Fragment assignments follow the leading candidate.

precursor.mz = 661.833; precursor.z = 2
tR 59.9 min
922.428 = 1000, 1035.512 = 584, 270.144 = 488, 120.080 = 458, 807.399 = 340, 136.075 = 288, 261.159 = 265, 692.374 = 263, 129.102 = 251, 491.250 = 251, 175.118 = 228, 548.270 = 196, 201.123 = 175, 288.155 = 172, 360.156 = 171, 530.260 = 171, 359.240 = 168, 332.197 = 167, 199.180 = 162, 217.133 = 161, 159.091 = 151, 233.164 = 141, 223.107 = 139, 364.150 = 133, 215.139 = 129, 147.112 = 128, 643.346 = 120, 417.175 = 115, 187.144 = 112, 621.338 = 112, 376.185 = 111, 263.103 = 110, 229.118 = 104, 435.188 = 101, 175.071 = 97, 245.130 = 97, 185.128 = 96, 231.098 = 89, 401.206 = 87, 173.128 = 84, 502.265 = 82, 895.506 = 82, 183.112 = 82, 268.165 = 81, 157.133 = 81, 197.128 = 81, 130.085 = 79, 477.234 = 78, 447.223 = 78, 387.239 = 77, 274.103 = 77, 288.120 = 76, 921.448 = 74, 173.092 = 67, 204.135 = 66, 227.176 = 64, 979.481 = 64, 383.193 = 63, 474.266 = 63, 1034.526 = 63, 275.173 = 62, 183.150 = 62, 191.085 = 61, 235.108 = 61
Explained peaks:
* 175.118 = y1
* 359.240 = y3
* 474.266 = y4
* 621.338 = y5
* 692.374 = y6
* 807.399 = y7
* 922.428 = y8
* 1035.512 = y9
* 175.071 = b2
* 288.155 = b3
* 270.144 = b3-H2O
* 376.185 = internal-FN(+0.98)L
* 447.223 = internal-AFN(+0.98)L
* 120.080 = Imm-F
Top hit: SSLIDDAFN(+0.98)LAR
Match probability: 99%
Modifications: deamidation on N9 | Theoretical neutral mass: 1321.6514 Da | Intensity explained: 42% | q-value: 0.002 | Order taken from the database: L10-A11

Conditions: Protein cleavage by trypsin. Which instrument? Orbitrap Fusion Lumos.